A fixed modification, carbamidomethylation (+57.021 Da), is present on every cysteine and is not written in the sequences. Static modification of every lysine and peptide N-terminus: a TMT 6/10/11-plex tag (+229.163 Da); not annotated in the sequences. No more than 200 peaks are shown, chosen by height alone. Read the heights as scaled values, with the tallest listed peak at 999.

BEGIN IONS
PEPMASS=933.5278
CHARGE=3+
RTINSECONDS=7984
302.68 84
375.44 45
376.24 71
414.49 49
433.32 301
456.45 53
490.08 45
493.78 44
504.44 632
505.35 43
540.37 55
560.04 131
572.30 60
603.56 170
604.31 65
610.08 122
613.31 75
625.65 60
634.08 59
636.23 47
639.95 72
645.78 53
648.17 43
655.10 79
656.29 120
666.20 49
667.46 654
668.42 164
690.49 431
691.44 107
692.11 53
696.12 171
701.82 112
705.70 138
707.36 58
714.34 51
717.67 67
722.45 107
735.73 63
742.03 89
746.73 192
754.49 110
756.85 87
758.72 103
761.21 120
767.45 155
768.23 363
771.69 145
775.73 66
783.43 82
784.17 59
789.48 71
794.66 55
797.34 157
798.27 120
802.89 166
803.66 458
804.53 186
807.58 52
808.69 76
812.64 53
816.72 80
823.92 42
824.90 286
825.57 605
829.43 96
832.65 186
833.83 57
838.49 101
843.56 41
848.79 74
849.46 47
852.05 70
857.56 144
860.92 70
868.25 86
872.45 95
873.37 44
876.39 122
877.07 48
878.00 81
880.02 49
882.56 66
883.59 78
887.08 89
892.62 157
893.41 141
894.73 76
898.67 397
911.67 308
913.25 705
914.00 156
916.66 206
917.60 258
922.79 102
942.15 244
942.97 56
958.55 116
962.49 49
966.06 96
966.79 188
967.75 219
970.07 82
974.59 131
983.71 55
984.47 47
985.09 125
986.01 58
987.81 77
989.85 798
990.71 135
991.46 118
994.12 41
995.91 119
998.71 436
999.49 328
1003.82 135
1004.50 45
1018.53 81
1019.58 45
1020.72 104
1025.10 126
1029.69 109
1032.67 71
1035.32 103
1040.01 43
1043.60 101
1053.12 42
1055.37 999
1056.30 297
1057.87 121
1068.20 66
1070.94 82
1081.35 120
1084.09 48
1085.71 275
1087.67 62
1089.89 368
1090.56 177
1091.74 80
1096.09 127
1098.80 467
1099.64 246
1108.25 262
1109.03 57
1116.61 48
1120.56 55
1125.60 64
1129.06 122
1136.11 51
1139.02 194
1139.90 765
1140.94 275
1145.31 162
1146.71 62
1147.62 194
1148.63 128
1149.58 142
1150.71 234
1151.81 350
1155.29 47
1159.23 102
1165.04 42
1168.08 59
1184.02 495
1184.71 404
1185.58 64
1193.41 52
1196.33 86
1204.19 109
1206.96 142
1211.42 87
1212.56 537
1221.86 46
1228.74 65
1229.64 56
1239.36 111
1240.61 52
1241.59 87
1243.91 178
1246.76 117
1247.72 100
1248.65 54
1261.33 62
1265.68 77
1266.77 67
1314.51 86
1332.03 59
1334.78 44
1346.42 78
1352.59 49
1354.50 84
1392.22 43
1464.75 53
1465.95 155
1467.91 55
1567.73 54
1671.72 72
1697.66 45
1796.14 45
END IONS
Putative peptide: FKGNNQADTVDFSIISVAGK (prob. 0.99)
Modified residues: only the fixed ones; Elemental formula: C117[13C]12H207N28[15N]3O37; Calculated mass: 2797.5583 Da; Precursor error: +1.2 ppm; Share of listed intensity explained: 34%; From protein: Mediator of RNA polymerase II transcription subunit 1 (MED1, Q15648); Species: Homo sapiens
What each peak is: 376.24 = y1+; 433.32 = y2+; 504.44 = y3+; 603.56 = y4+; 690.49 = y5+; 803.66 = y6+; 916.66 = y7+; 1003.82 = y8+; 1150.71 = y9+; 1265.68 = y10+; 1465.95 = y12+; 1147.62 = b6+; 610.08 = b7++; 667.46 = b8++; 767.45 = b10++; 824.90 = b11++; 1796.14 = b12+; 898.67 = b12++; 942.15 = b13++; 998.71 = b14++; 1055.37 = b15++; 1098.80 = b16++; 1184.02 = b18++; 1212.56 = b19++; 989.85 = b14-H2O++; 1089.89 = b16-H2O++; 505.35 = y3+ iso1; 691.44 = y5+ iso1; 804.53 = y6+ iso1; 1148.63 = b6+ iso1; 1266.77 = y10+ iso1

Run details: The sample derives from Homo sapiens. The digestion used trypsin. The spectra come from Orbitrap Fusion, and fragmentation was by CID. MS2 resolution: low (0.5 m/z tolerance).